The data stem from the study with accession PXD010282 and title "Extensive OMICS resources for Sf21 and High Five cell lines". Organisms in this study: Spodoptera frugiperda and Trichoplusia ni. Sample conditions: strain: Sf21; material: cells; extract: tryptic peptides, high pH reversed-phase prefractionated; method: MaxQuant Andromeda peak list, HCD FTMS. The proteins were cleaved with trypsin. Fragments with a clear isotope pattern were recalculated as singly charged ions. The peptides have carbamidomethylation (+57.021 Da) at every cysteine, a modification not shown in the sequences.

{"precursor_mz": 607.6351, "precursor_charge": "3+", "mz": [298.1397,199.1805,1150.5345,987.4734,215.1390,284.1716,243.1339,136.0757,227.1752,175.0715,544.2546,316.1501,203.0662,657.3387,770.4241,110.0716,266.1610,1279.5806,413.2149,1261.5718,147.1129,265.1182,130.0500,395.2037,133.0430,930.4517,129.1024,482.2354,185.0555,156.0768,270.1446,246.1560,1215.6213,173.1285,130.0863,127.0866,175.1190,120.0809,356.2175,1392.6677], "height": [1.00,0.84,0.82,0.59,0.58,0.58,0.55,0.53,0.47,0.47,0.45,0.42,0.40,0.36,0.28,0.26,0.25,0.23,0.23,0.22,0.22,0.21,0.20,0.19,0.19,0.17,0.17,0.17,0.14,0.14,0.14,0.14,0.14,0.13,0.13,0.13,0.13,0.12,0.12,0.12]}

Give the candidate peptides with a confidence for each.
{"DSLILEYGCLLMEHK": "99%"}

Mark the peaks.
imm(H) 110.07 | y1-H2O 129.10 | y1-NH3 130.09 | imm(C(cam)) 133.04 | imm(Y) 136.08 | y1 147.11 | a2 175.07 | b2-H2O 185.06 | int(LI-CO) 199.18 | b2 203.07 | int(LE-CO) 215.14 | int(LI) 227.18 | int(LE) 243.13 | y2-H2O 266.16 | y2 284.17 | b3-H2O 298.14 | b3 316.15 | int(ILE) 356.22 | y3-H2O 395.20 | y3 413.21 | y4 544.25 | y5 657.34 | y6 770.42 | y7 930.45 | y8 987.47 | y9 1150.53 | y10-H2O 1261.57 | y10 1279.58 | y11 1392.67

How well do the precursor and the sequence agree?
A theoretical m/z of 607.6356 puts the error at -0.8 ppm.